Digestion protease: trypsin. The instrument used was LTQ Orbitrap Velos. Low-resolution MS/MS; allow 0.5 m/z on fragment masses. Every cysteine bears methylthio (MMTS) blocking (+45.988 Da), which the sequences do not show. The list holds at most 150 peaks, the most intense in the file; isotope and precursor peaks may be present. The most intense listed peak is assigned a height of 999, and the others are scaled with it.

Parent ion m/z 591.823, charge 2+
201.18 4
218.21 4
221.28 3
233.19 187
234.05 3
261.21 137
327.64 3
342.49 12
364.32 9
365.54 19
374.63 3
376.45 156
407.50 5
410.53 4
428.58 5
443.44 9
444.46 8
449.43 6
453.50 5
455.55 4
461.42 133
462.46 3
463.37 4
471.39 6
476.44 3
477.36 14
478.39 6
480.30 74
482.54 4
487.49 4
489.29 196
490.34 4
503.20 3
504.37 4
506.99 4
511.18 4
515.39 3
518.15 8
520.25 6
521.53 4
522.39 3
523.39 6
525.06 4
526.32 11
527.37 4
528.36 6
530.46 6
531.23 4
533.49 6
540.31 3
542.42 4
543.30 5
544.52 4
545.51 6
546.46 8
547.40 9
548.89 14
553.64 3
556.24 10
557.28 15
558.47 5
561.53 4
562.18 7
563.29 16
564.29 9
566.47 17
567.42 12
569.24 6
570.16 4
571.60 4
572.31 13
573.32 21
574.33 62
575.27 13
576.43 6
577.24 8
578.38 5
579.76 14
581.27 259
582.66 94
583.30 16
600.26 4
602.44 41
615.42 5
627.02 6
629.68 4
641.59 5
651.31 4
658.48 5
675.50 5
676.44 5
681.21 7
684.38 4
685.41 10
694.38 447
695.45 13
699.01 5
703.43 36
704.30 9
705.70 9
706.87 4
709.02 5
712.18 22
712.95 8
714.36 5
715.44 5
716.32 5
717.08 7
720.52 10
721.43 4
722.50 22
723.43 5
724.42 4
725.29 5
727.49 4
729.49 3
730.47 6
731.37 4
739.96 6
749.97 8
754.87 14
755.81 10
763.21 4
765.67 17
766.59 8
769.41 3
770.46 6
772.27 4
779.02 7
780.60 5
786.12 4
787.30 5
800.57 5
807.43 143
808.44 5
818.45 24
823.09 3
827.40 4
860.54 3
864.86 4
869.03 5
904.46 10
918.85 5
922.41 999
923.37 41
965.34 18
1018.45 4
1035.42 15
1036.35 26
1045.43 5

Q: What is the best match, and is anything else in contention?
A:
#1 FIDIITDFAK [99%]

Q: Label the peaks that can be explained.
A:
m/z 233.19: a2
m/z 261.21: b2
m/z 480.30: y4
m/z 489.29: b4
m/z 490.34: b4 13C
m/z 574.33: a5
m/z 581.27: y5
m/z 582.66: precursor-H2O++
m/z 602.44: b5
m/z 694.38: y6
m/z 695.45: y6 13C
m/z 703.43: b6
m/z 704.30: b6 13C
m/z 807.43: y7
m/z 808.44: y7 13C
m/z 818.45: b7
m/z 922.41: y8
m/z 923.37: y8 13C

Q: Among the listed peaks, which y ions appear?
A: y4, y5, y6, y7 and y8.

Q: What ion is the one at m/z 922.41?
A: m/z 922.41: y8, the last 8 residues (DIITDFAK), charge 1+.

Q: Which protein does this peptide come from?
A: Carboxylic ester hydrolase (BEMITA_LOCUS12738, A0A9P0ALL6), residues 481 to 490.